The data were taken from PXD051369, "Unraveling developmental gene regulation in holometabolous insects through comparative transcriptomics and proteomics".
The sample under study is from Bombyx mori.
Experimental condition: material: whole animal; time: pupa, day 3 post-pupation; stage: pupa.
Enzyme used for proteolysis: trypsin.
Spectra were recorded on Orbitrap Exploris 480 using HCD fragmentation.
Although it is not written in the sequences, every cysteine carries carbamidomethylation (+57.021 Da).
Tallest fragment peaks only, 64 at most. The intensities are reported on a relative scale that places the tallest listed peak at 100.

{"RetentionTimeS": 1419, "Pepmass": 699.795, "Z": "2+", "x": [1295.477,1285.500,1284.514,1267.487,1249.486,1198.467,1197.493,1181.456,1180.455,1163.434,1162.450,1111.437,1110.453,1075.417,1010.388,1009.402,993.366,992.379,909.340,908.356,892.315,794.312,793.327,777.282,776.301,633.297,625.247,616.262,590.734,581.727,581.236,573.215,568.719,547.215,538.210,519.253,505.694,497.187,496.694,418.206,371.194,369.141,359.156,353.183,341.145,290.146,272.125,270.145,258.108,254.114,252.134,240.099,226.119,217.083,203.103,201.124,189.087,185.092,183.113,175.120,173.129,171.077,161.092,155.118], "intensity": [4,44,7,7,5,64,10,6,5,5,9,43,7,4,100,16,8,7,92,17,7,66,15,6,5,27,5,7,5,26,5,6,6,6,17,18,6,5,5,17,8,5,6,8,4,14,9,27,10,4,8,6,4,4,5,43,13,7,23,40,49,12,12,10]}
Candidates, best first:
  LSSTTDCN[Deamidated]TQDR: 70%
Peaks accounted for: 161.09 ST-CO internal | 171.08 ST-H2O internal | 173.13 a2 | 175.12 y1 | 183.11 b2-H2O | 185.09 TT-H2O internal | 189.09 ST internal | 201.12 b2 | 203.10 TT internal | 217.08 TD internal | 270.15 b3-H2O | 290.15 y2 | 371.19 b4-H2O | 418.21 y3 | 496.69 y8-H2O^2 | 497.19 y8-NH3^2 | 505.69 y8^2 | 519.25 y4 | 547.22 y9-H2O^2 | 590.73 y10-H2O^2 | 776.30 y6-H2O | 777.28 y6-NH3 | 794.31 y6 | 892.32 y7-NH3 | 909.34 y7 | 992.38 y8-H2O | 993.37 y8-NH3 | 1010.39 y8 | 1111.44 y9 | 1180.46 y10-H2O | 1181.46 y10-H2O+i | 1198.47 y10 | 1267.49 y11-H2O | 1285.50 y11